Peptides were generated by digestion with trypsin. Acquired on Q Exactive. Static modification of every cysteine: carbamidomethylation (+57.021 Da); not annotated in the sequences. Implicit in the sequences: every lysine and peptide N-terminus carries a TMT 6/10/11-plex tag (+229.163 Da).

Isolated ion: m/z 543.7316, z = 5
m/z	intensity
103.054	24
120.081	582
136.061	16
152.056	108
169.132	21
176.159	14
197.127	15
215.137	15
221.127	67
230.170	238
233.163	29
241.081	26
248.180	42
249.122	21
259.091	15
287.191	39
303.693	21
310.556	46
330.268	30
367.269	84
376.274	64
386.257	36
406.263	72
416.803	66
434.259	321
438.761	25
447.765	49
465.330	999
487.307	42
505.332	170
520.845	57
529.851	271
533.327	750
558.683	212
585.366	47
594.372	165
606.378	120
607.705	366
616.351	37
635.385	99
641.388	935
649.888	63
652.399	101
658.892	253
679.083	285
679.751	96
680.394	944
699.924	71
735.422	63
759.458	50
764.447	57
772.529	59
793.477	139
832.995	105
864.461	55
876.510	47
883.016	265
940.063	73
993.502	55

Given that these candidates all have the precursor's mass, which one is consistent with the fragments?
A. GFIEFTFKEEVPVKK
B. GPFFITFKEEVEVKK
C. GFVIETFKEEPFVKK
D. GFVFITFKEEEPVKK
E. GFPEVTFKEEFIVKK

Final answer: D, GFVFITFKEEEPVKK. The b and y ion matches total 7 for A, 5 for B, 7 for C, 19 for D and 5 for E.

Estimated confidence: 99%
Peak annotations:
376.274  y1
367.269  y2²⁺
416.803  y3²⁺
465.330  y4²⁺
310.556  y4³⁺
529.851  y5²⁺
594.372  y6²⁺
658.892  y7²⁺
558.683  y8³⁺
607.705  y9³⁺
641.388  y10³⁺
679.083  y11³⁺
287.191  b1
434.259  b2
533.327  b3
680.394  b4
793.477  b5
699.924  b8²⁺
764.447  b9²⁺
520.845  y5-H2O²⁺
585.366  y6-H2O²⁺
649.888  y7-H2O²⁺
876.510  b6-H2O
406.263  a2
505.332  a3
652.399  a4
169.132  int. PV-CO
197.127  int. PV
215.137  int. IT
221.127  int. TF-CO
241.081  int. EE-H2O
249.122  int. TF
259.091  int. EE
487.307  int. KE
606.378  int. TFK
616.351  int. KEE
735.422  int. TFKE
120.081  F immonium
230.170  cleaved tag